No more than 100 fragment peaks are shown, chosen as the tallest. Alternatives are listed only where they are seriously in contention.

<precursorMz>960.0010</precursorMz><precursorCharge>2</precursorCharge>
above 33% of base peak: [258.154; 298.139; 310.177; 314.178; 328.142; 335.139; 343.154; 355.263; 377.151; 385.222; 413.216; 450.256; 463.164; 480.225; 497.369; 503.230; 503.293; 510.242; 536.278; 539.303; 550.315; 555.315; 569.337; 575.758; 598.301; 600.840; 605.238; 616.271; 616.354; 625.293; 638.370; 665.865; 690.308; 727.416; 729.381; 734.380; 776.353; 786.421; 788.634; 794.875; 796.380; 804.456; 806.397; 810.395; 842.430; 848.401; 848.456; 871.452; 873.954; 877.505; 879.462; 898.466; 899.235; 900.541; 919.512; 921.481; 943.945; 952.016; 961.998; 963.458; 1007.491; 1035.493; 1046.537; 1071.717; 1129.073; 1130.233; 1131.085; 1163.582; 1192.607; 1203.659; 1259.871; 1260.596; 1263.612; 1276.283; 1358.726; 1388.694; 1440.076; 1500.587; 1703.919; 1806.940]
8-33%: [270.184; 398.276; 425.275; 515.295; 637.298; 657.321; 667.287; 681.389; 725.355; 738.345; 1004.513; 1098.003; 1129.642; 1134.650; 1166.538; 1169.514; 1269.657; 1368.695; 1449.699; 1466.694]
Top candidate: VGLISWAGTYLTFEAYK
Estimated probability: 90%
Calculated monoisotopic mass: 1917.9877 Da | Mass error: -0.1 ppm | Intensity explained: 9% | Protein match: Fascin-3 (Fscn3, Q9QXW4) | Protein's organism: Mus musculus
Fragment ions: {"310.177": "y2", "657.321": "y5", "871.452": "y7", "1192.607": "y10", "1263.612": "y11", "1449.699": "y12", "725.355": "y12^2", "270.184": "b3", "727.416": "b7", "638.370": "b6-18"}

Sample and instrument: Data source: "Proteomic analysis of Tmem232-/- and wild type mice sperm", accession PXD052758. The sample was obtained from Mus musculus. Conditions of this sample: material: sperm from caudal epididymis; time: 8 weeks old; multiplexed genotypes: Tmem232 knockout and wild type. Proteins were digested with trypsin. The peptides were measured on timsTOF Pro. The software merged each recognised isotope cluster into one peak at charge 1.